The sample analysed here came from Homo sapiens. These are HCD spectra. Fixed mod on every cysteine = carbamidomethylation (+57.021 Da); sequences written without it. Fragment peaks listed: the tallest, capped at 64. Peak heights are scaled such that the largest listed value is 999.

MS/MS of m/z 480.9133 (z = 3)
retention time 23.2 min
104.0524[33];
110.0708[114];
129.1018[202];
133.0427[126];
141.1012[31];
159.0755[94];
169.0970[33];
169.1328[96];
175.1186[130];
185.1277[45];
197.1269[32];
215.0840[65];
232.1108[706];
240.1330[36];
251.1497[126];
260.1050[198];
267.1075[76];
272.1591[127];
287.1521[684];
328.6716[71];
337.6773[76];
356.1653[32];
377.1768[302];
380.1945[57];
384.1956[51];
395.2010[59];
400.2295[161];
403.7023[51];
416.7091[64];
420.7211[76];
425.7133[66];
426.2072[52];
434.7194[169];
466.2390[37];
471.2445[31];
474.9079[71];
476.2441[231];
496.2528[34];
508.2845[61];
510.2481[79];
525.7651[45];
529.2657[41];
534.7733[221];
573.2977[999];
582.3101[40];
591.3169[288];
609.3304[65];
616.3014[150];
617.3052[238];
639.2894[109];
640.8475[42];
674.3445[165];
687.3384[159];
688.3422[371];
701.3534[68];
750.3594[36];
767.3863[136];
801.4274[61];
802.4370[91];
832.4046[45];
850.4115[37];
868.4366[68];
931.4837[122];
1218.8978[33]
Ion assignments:
mz,ion
175.1186,y1
377.1768,y3
476.2441,y4
573.2977,y5
287.1521,y5^2+
674.3445,y6
337.6773,y6^2+
802.4370,y7
931.4837,y8
466.2390,y8^2+
534.7733,y9^2+
591.3169,y10^2+
640.8475,y11^2+
260.1050,b2
510.2481,b4
639.2894,b5
767.3863,b6
384.1956,b6^2+
868.4366,b7
434.7194,b7^2+
328.6716,y6-H2O^2+
525.7651,y9-H2O^2+
582.3101,y10-H2O^2+
750.3594,b6-NH3
425.7133,b7-H2O^2+
426.2072,b7-NH3^2+
133.0427,a1
232.1108,a2
474.9079,precursor-H2O^3+
169.1328,int(PV-CO)
197.1269,int(PV)
251.1497,int(LH)
267.1075,int(HE)
380.1945,int(LHE)
395.2010,int(HEK)
496.2528,int(HEKT)
508.2845,int(LHEK)
110.0708,H immonium
Best match: CVLHEKTPVSDR, probability 99%
PTMs: only the fixed ones
Elemental formula: C60H101N19O20S
Precursor error: -0.7 ppm
Explained intensity: 72%
Protein: Albumin (ALB, P02768)
Position in protein: 485-496
Protein's organism: Homo sapiens
Precursor neutral mass: 1439.718 Da
Order not shown by the fragments: S10-D11